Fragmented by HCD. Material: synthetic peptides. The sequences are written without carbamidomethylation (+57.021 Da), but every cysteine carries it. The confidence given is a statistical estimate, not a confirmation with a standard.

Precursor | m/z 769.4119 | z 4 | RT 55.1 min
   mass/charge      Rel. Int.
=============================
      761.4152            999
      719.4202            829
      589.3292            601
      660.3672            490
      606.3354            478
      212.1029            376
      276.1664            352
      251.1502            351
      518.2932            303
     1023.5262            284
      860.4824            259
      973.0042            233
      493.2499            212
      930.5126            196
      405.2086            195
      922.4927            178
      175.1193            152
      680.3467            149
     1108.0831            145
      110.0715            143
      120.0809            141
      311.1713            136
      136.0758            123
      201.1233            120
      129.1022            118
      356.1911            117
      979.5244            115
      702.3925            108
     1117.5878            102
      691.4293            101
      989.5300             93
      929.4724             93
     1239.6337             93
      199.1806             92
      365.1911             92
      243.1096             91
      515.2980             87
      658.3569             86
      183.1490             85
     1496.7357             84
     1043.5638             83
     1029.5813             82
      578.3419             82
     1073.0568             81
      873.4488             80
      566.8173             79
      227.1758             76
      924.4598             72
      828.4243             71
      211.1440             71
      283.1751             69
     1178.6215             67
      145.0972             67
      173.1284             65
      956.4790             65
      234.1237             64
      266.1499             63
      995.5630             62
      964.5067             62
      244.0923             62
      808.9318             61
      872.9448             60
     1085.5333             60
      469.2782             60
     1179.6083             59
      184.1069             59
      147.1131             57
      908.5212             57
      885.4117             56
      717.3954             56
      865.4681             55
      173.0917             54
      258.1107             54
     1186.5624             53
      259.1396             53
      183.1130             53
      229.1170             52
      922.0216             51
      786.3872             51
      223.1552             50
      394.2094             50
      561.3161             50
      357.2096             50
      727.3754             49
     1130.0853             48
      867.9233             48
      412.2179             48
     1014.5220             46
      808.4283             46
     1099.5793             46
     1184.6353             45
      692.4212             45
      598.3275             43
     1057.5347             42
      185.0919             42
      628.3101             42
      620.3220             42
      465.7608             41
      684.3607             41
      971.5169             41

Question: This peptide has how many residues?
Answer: 27 amino acid residues.

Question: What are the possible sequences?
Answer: LHNQLLPNVTTVERNIDQEVTAALETR
Est. probability: 0.99

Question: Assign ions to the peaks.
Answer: 761.42: y7, 719.42: b6, 589.33: y5, 660.37: y6, 606.34: b5, 212.10: PN internal, 276.17: y2, 251.15: b2, 518.29: y4, 1023.53: y18^2+, 860.48: y8, 973.00: y17^2+, 493.25: b4, 930.51: b8, 405.21: y3, 175.12: y1, 1108.08: b19^2+, 110.07: immonium H, 311.17: PNV internal, 201.12: VT internal, 356.19: NQL internal, 979.52: b17^2+, 702.39: b6-NH3, 1117.59: y10, 691.43: a6, 989.53: y9, 199.18: LL-CO internal, 365.19: b3, 243.11: NQ internal, 515.30: b9^2+, 183.15: LP-CO internal, 1043.56: b18^2+, 1029.58: b9, 578.34: a5, 1073.06: y19^2+, 873.45: y15^2+ 13C, 227.18: LL internal, 211.14: LP internal, 1178.62: y21^2+, 145.10: TA-CO internal, 173.13: VT-CO internal, 244.09: DQ internal, 808.93: y14^2+ 13C, 872.94: y15^2+, 469.28: NQLL internal, 184.11: PN-CO internal, 865.47: b15^2+, 173.09: TA internal, 258.11: QE internal, 259.14: y2-NH3, 183.11: VT-H2O internal, 229.12: VE internal, 922.02: b16^2+, 223.16: a2, 1130.09: y20^2+, 412.22: PNVT internal, 1014.52: y18-H2O^2+, 808.43: y14^2+, 1099.58: y10-H2O, 465.76: b8^2+, 971.52: y9-H2O

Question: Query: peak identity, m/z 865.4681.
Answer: The peak at m/z 865.4681 is the ion b15^2+, which here means the first 15 residues (LHNQLLPNVTTVERN), charge 2+.

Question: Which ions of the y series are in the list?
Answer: y1, y2, y3, y4, y5, y6, y7, y8, y9, y10, y14, y15, y17, y18, y19, y20 and y21.

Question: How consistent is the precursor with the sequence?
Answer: The expected m/z is 769.4112, making the error +0.9 ppm.